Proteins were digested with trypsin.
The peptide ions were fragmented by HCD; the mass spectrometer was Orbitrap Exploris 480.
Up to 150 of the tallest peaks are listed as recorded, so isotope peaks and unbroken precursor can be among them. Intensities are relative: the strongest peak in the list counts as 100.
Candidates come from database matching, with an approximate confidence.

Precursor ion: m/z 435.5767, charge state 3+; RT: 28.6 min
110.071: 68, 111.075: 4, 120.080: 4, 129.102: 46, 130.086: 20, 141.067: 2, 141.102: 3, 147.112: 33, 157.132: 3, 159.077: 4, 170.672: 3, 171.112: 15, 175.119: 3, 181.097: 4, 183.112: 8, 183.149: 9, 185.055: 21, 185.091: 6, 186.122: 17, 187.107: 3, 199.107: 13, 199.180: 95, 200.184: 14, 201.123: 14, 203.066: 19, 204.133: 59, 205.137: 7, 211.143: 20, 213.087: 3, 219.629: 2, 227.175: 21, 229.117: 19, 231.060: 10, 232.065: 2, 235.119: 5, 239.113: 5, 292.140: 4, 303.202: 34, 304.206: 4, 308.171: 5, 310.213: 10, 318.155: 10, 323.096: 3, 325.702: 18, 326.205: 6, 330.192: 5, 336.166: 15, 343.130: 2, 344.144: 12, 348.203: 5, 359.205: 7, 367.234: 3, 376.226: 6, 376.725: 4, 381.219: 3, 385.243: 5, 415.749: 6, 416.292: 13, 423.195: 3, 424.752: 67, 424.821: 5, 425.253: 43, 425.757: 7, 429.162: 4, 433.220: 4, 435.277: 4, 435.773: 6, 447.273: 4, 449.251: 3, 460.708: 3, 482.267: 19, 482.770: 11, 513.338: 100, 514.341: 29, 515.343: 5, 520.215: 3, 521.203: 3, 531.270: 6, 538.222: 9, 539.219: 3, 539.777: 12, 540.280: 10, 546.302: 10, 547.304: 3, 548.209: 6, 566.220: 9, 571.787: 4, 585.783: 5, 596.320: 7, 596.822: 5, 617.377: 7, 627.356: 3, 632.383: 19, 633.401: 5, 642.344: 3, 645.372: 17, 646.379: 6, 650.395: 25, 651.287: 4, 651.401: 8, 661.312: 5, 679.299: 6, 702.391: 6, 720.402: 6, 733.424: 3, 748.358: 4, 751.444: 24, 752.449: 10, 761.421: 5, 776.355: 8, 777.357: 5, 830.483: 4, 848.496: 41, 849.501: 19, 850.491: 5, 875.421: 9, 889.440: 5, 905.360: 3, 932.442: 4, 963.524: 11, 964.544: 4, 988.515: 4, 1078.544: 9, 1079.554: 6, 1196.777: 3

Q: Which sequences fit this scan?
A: ILDDPTHPLVGK
Probability correct: 99%
Could also be: none

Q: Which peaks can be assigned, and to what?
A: 513.338 [y5]; 199.180 [a2]; 110.071 [H immonium]; 424.752 [y8++]; 204.133 [y2]; 129.102 [y1-H2O]; 425.253 [y8++ isotope]; 848.496 [y8]; 303.202 [y3]; 147.112 [y1]; 514.341 [y5 isotope]; 650.395 [y6]; 751.444 [y7]; 227.175 [b2]; 211.143 [internal PL]; 130.086 [y1-NH3]; 229.117 [internal LD]; 849.501 [y8 isotope]; 203.066 [internal DD-CO]; 482.267 [y9++]; 325.702 [y6++]; 645.372 [internal PTHPLV]; 186.122 [y2-H2O]; 336.166 [internal PTH]; 171.112 [internal PT-CO]; 200.184 [a2 isotope]; 201.123 [internal LD-CO]; 199.107 [internal PT]; 344.144 [internal LDD]; 539.777 [y10++]; 963.524 [y9]; 482.770 [y9++ isotope]; 546.302 [internal PTHPL]; 318.155 [internal PTH-H2O]; 752.449 [y7 isotope]; 231.060 [internal DD]; 540.280 [y10++ isotope]; 310.213 [internal PLV]; 1078.544 [y10]; 183.149 [internal PL-CO]; 651.401 [y6 isotope]; 425.757 [y8++ 2nd isotope]; 596.320 [y11++]; 205.137 [y2 isotope]; 646.379 [internal PTHPLV isotope]; 1079.554 [y10 isotope]; 376.226 [y7++]; 415.749 [y8-H2O++]; 531.270 [y10-NH3++]; 326.205 [y6++ isotope]; 185.091 [internal DP-CO]; 515.343 [y5 2nd isotope]; 235.119 [internal HP]; 239.113 [internal TH]; 348.203 [internal HPL]; 889.440 [b8]; 596.822 [y11++ isotope]; 111.075 [H immonium isotope]; 433.220 [internal PTHP]; 447.273 [internal HPLV]; 181.097 [internal PT-H2O]; 830.483 [y8-H2O]; 304.206 [y3 isotope]; 376.725 [y7++ isotope]; 429.162 [internal DDPT]; 367.234 [internal PLVG]; 187.107 [y2-NH3]; 449.251 [internal THPL]; 547.304 [internal PTHPL isotope]; 213.087 [internal DP]; 232.065 [internal DD isotope]

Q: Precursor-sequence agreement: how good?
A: m/z (calc) = 435.5785; error = -4.1 ppm.

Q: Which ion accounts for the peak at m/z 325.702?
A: Peak m/z 325.702 -> y6++: the last 6 residues (HPLVGK), charge 2+.